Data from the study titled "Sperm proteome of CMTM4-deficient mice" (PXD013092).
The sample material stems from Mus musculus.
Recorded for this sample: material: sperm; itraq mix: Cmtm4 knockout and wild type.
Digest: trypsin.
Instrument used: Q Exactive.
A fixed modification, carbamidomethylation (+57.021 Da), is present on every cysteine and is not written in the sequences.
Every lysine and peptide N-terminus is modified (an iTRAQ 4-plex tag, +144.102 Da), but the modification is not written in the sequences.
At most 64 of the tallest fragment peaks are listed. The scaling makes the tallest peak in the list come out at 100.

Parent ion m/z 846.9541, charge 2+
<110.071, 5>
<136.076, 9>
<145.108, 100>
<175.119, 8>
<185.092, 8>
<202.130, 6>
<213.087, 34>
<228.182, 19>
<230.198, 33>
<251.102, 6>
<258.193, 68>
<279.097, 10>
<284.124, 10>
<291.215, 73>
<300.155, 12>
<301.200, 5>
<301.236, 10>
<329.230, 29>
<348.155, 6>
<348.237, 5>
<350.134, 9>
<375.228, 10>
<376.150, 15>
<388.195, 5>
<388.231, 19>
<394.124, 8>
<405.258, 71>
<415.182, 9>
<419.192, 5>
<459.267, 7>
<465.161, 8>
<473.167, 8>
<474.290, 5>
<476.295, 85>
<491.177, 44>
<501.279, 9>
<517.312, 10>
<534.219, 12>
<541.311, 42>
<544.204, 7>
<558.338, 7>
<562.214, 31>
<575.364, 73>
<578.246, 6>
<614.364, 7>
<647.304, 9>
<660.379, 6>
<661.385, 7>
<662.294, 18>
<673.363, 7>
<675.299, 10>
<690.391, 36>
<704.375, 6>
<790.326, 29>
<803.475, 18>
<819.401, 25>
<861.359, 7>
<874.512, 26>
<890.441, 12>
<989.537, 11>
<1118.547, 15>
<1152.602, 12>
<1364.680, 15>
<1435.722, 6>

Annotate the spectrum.
Imm-Y	136.076
intact tag	145.108
internal PD-CO	185.092
internal PD	213.087
a1	230.198
internal DY-CO	251.102
b1	258.193
internal DY	279.097
internal APD	284.124
y1	291.215
internal DAL	300.155
a2	301.236
b2	329.230
internal YDA	350.134
internal PDY	376.150
y2-NH3	388.231
internal DYD	394.124
y2	405.258
internal DALD	415.182
y3-NH3	459.267
internal DYDA	465.161
y3	476.295
internal PDYD	491.177
b4	541.311
y4-NH3	558.338
internal PDYDA	562.214
y4	575.364
y5-NH3	673.363
internal PDYDAL	675.299
y5	690.391
b5	704.375
y6	803.475
b6	819.401
y7	874.512
b7	890.441
y8	989.537
b9	1118.547
y9	1152.602
y11	1364.680
y12	1435.722

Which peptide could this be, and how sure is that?
LAPDYDALDVANK, 99%

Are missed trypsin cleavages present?
Missed sites: 0.